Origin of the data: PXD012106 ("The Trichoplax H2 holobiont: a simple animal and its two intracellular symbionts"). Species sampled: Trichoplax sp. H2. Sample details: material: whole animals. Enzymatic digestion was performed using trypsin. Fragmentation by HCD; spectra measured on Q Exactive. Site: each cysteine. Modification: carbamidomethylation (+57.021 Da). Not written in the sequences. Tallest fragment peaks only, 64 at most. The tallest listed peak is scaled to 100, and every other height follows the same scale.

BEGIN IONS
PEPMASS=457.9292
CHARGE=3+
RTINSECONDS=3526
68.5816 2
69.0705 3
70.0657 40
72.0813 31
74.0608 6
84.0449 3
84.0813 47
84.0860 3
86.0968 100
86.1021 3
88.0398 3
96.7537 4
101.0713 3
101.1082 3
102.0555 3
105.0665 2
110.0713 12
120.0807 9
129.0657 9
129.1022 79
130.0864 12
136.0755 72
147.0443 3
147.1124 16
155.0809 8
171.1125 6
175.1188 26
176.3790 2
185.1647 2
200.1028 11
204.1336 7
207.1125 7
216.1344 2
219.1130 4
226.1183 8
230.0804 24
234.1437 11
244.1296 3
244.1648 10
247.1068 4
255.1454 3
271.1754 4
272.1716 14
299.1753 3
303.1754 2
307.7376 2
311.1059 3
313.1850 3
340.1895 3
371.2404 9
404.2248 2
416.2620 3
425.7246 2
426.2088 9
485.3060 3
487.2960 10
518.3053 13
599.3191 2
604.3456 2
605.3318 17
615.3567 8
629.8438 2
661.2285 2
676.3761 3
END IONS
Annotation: y1 +R at 175.12; y2 +P at 272.17; y3 +V at 371.24; y4 +F at 518.31; y5 +S at 605.33; y5^2 at 303.18; y6 +A at 676.38; y11^2 at 629.84; b4 at 485.31; y2-17 at 255.15; b6-17^2 at 340.19; immonium P at 70.07; immonium V at 72.08; immonium K-17 at 84.08; immonium L/I at 86.10; immonium D at 88.04; immonium K at 101.11; immonium F at 120.08
Interpretation: IKKDPNASFVPR
Estimated probability: 0.99
Chemical formula: C62H102N18O17
Precursor error: -0.9 ppm
Matched intensity: 45%
Backbone bonds with an ion: 8 of 11
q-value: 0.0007
Apparently also in the isolation window: AGAVQALQR (2+), giving b2 at 129.07; b3 at 200.10; y3 at 416.26; y4 at 487.30; y5 at 615.36